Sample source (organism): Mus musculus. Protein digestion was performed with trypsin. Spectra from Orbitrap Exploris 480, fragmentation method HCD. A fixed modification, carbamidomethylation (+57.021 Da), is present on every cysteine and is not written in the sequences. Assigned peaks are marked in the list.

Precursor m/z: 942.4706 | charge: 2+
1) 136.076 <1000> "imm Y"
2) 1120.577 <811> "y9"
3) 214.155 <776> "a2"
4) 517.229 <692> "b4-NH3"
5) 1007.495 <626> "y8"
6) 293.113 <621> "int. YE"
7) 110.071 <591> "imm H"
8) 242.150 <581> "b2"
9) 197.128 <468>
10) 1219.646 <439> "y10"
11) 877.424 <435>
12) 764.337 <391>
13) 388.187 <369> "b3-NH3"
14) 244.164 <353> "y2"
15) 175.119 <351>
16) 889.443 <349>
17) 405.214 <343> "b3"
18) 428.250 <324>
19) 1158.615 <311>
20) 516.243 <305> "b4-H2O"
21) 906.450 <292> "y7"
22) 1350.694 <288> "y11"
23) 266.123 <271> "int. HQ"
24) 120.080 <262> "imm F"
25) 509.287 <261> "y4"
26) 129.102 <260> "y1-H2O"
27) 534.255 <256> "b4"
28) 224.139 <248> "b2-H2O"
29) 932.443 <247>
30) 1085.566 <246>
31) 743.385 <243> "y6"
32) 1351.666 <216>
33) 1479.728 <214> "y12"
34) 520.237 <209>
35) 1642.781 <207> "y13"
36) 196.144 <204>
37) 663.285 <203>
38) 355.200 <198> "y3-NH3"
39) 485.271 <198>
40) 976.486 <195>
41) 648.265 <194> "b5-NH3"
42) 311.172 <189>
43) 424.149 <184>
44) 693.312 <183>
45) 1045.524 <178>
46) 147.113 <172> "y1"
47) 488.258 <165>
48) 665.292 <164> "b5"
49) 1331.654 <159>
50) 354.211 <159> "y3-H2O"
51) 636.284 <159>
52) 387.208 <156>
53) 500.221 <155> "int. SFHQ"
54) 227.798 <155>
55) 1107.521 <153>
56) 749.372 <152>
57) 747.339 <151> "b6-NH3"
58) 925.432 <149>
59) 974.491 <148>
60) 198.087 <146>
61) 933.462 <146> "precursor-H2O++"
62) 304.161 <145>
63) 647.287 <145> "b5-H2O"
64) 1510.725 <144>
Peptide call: QLYEMVLTYSFHQPK - 0.99
Modified residues: none; Calculated mass: 1882.9288 Da; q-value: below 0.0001; Protein's organism: Mus musculus; Residues whose order the peaks leave open: Q1-L2, S10-F11, H12-Q13